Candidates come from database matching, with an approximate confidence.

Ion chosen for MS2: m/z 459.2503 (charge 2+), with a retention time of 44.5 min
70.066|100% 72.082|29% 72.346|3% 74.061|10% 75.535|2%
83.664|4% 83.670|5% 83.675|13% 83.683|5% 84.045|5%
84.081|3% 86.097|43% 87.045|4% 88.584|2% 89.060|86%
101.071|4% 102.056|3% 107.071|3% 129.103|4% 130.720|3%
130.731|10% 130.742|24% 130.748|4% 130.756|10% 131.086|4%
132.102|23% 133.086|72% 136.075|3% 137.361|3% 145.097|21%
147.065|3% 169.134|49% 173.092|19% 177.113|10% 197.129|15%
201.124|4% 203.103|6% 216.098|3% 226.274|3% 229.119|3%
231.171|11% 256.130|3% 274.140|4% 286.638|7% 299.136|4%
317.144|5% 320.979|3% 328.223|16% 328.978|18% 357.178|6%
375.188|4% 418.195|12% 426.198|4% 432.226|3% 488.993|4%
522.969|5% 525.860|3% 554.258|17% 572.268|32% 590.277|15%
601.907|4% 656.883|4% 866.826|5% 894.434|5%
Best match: TATTSQPVL
ID confidence: 99%
PTMs: none | Molecular formula: C39H68N10O15 | Calculated monoisotopic mass: 916.4866 Da | Matched intensity: 54% | Taxon: Homo sapiens | Neutral mass: 916.486 Da | Residues the ladder does not order: T1-A2, S5-Q6
Peak assignments: immonium P at 70.07; immonium V at 72.08; a1 at 74.06; immonium Q-NH3 at 84.05; immonium L/I at 86.10; immonium Q at 101.07; y1 at 132.10; a2 at 145.10; PV-CO internal at 169.13; b2 at 173.09; PV internal at 197.13; TT internal at 203.10; SQ internal at 216.10; y2 at 231.17; b3-H2O at 256.13; b3 at 274.14; TSQ-H2O internal at 299.14; TSQ internal at 317.14; y3 at 328.22; b4-H2O at 357.18; b4 at 375.19; TTSQ internal at 418.20; b6-H2O at 572.27; b6 at 590.28

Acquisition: The sample originates from Homo sapiens. Recorded for this sample: material: lung tumor tissue; clinical group: non-small cell lung carcinoma; extract: MHC class I immunoprecipitation (W6/32), eluted peptides. A protease was not used on the sample before the peptides were measured. The peptides were measured on orbitrap.